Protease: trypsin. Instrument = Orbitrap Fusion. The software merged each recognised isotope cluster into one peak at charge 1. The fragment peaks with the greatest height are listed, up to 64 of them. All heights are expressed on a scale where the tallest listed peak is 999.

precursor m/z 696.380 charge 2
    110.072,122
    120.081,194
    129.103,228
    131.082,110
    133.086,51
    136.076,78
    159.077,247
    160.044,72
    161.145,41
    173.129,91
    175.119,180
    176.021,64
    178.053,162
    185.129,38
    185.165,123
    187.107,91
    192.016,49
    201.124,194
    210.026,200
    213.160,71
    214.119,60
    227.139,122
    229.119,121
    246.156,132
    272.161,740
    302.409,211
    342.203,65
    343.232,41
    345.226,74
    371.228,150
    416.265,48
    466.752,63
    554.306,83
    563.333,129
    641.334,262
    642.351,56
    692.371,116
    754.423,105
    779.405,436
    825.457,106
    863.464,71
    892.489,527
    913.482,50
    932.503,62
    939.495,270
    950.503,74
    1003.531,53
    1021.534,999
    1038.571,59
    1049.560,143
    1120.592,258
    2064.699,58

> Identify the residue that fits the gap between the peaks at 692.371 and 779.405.
The residue matching the gap of 87.034 is serine (S), residue mass 87.032.

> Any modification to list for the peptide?
No, nothing to report.

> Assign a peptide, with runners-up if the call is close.
SALVELSEFAVAR
Estimated probability: 99%
Other candidates: none in contention

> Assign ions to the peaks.
120.081 is Imm-F, 131.082 is a2, 159.077 is b2, 173.129 is internal LS-CO, 175.119 is y1, 185.129 is internal AL, 185.165 is internal LV-CO, 201.124 is internal LS, 213.160 is internal LV, 229.119 is internal VE, 246.156 is y2, 272.161 is b3, 342.203 is internal LVE, 343.232 is a4, 345.226 is y3, 371.228 is b4, 416.265 is y4, 563.333 is y5, 692.371 is y6, 779.405 is y7, 892.489 is y8, 1003.531 is y9-H2O, 1021.534 is y9, 1120.592 is y10

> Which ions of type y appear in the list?
y1, y2, y3, y4, y5, y6, y7, y8, y9 and y10.

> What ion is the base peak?
The signal at m/z 1021.534 is annotated y9: the last 9 residues (ELSEFAVAR), charge 1+.

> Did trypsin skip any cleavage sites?
Zero missed sites.